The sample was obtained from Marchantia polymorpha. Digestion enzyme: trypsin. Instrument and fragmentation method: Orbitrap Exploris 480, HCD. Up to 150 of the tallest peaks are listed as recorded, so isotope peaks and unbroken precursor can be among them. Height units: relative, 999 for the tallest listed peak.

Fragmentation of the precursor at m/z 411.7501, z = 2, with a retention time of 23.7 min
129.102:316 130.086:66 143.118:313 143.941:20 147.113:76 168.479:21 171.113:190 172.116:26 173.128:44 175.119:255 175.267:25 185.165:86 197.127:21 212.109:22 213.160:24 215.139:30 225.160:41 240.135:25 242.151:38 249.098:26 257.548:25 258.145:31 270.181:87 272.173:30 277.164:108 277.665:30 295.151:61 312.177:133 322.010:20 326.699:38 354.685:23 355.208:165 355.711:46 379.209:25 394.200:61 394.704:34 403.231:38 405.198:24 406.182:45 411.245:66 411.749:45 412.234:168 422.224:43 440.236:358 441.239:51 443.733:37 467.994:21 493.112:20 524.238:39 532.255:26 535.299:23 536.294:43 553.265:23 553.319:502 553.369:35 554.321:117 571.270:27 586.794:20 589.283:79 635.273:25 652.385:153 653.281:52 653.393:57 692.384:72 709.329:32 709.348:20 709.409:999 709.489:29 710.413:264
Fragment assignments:
m/z 143.118: a2
m/z 171.113: b2
m/z 172.116: b2 isotope
m/z 175.119: y1
m/z 185.165: internal VI-CO
m/z 213.160: internal VI
m/z 242.151: internal IQ
m/z 270.181: b3
m/z 277.164: y4++
m/z 277.665: y4++ isotope
m/z 295.151: y2-NH3
m/z 312.177: y2
m/z 326.699: y5++
m/z 355.208: y6++
m/z 355.711: y6++ isotope
m/z 379.209: internal IQH
m/z 411.749: precursor++
m/z 422.224: y3-H2O
m/z 440.236: y3
m/z 441.239: y3 isotope
m/z 536.294: y4-NH3
m/z 553.319: y4
m/z 554.321: y4 isotope
m/z 652.385: y5
m/z 653.393: y5 isotope
m/z 692.384: y6-NH3
m/z 709.409: y6
m/z 710.413: y6 isotope
Candidates:
1) IGVIQHR (0.99)
Formula: C36H63N13O9; Monoisotopic mass: 821.4872 Da; Precursor mass error: -1.9 ppm; Matched intensity: 71%; Source protein: 40S ribosomal protein S4 (AXG93_2167s1280, A0A176W437); Order not shown by the fragments: none